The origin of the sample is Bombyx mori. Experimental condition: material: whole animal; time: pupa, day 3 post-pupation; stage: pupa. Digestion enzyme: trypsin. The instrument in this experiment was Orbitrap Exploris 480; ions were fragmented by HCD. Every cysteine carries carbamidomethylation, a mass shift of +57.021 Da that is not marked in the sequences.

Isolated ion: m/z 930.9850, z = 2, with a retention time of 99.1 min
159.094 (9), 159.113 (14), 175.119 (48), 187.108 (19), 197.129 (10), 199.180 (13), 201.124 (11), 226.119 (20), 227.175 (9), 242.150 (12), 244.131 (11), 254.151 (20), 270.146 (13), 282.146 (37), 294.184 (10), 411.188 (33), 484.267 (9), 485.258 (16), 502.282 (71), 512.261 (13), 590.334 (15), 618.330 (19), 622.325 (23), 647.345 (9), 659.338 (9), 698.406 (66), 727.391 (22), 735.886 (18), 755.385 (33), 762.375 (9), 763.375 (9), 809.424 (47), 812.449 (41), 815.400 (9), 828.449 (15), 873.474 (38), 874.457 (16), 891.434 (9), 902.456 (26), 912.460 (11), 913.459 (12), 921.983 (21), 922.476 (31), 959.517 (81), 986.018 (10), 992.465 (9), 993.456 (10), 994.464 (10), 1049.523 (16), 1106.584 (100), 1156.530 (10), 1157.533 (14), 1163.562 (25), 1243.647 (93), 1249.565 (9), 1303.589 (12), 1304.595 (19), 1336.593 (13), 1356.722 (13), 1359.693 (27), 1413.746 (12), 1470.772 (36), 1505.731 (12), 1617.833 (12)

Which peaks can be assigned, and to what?
mz,ion
1106.584,y9
1243.647,y10
959.517,y8
502.282,y4
698.406,y6
175.119,y1
809.424,y14²⁺
812.449,y7
873.474,y15²⁺
1470.772,y13
755.385,b7
922.476,p-NH3²⁺
1359.693,b12
902.456,b8
1163.562,b10
622.325,y10²⁺
727.391,a7
921.983,p-H2O²⁺
226.119,b2-H2O
618.330,b6
735.886,y13²⁺
874.457,a8
1049.523,b9
485.258,y4-NH3
590.334,a6
1356.722,y11
1413.746,y12
1617.833,y14
244.131,b2
294.184,internal-PVP
197.129,internal-PV

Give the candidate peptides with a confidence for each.
DKFGGLHFFNPVPVMR - 0.99

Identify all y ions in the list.
y1, y4, y6, y7, y8, y9, y10, y11, y12, y13, y14 and y15.

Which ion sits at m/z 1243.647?
The peak at m/z 1243.647 comes from y10, that is, the last 10 residues (HFFNPVPVMR), charge 1+.

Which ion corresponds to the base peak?
m/z 1106.584: y9, the last 9 residues (FFNPVPVMR), charge 1+.

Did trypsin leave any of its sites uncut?
The peptide has 1, after K2.